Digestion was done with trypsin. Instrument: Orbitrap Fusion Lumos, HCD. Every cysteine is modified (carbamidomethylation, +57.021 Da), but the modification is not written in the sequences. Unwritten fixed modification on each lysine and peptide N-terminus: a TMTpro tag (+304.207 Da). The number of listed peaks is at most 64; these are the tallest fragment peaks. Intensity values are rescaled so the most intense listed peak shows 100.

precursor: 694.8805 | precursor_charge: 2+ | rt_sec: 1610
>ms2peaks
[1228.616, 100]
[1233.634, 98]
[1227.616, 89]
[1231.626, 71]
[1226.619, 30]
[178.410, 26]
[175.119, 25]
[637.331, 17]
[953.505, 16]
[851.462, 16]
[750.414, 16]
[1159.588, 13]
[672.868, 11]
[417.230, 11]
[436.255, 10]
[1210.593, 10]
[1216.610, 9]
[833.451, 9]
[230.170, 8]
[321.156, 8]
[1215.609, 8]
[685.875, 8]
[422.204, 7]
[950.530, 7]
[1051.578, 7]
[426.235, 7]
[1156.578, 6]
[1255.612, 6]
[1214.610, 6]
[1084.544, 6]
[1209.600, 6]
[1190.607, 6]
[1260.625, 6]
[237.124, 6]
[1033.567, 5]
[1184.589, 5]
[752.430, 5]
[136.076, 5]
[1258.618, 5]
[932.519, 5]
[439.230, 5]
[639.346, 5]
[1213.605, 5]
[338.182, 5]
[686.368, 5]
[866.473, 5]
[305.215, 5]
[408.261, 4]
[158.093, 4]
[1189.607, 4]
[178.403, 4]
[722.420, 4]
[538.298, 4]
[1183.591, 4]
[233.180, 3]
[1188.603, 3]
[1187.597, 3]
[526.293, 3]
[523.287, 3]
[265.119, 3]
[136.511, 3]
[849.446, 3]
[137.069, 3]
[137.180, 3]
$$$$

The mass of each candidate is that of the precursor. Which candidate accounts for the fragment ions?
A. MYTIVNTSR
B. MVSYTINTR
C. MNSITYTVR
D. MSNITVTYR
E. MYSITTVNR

Result: D, MSNITVTYR. Counting the matched b and y ions gives 3 for A, 3 for B, 9 for C, 15 for D and 3 for E.

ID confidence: secure
Assignments:
* 175.119 = y1
* 338.182 = y2
* 439.230 = y3
* 538.298 = y4
* 639.346 = y5
* 752.430 = y6
* 866.473 = y7
* 953.505 = y8
* 436.255 = b1
* 523.287 = b2
* 637.331 = b3
* 750.414 = b4
* 851.462 = b5
* 950.530 = b6
* 1051.578 = b7
* 158.093 = y1-NH3
* 321.156 = y2-NH3
* 422.204 = y3-NH3
* 849.446 = y7-NH3
* 833.451 = b5-H2O
* 932.519 = b6-H2O
* 1033.567 = b7-H2O
* 408.261 = a1
* 722.420 = a4
* 685.875 = prec-H2O^2
* 686.368 = prec-NH3^2
* 136.076 = immonium Y
* 305.215 = tag ion